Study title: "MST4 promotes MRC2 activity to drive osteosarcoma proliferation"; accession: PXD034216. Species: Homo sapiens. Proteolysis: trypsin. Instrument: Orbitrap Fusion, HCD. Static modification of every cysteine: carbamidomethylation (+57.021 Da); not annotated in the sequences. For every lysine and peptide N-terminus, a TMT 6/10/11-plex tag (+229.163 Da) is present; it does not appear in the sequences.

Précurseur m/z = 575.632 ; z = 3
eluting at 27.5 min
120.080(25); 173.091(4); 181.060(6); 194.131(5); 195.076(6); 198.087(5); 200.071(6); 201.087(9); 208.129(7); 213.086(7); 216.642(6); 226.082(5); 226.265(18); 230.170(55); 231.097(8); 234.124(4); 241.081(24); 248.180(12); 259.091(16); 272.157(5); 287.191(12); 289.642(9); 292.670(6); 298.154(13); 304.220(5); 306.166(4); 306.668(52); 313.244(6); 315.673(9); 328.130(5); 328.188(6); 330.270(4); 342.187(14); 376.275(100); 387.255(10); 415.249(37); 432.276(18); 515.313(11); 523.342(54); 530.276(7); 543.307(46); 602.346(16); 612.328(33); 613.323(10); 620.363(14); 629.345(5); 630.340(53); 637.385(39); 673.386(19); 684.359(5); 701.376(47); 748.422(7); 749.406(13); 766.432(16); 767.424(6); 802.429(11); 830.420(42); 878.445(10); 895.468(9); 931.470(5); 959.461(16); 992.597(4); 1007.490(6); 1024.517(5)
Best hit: GQQSAEEENFK (99%)
PTMs: only the fixed ones | Theoretical neutral mass: 1723.8783 Da | Intensity explained: 74% | Source protein: Mortality factor 4-like protein 2 (MORF4L2, Q15014) | Protein positions: 12-22
Fragment assignments: 376.275 (y1); 230.170 (whole tag); 523.342 (y2); 630.340 (b4); 701.376 (b5); 543.307 (b3); 830.420 (b6); 637.385 (y3); 415.249 (b2); 612.328 (b4-H2O); 120.080 (imm. F); 241.081 (int. EE-H2O); 673.386 (a5); 602.346 (a4); 766.432 (y4); 259.091 (int. EE); 959.461 (b7); 620.363 (y3-NH3); 749.406 (y4-NH3); 287.191 (b1); 802.429 (a6); 515.313 (a3); 387.255 (a2); 878.445 (y5-NH3); 201.087 (int. AE); 895.468 (y5); 231.097 (int. EE-CO); 748.422 (y4-H2O); 1007.490 (y6-NH3); 1024.517 (y6); 931.470 (a7); 173.091 (int. AE-CO)